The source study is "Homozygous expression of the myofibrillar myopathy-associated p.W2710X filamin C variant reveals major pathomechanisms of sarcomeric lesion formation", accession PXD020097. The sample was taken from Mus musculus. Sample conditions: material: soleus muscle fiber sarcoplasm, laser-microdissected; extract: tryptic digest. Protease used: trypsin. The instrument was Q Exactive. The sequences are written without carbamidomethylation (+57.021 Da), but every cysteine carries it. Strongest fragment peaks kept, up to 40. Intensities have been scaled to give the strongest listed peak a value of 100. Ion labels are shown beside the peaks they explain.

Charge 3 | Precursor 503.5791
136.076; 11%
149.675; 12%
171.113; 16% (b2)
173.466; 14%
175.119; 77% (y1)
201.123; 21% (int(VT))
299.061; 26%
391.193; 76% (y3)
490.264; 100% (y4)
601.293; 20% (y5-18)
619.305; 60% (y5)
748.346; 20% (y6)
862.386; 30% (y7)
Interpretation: IGIFSENEEVTDR
P(correct): 0.99
Mods: none | Chemical formula: C64H101N17O25 | Matched intensity: 87% | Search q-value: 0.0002 | Protein: Sarcoplasmic/endoplasmic reticulum calcium ATPase 1 (Atp2a1, Q8R429) | Taxon: Mus musculus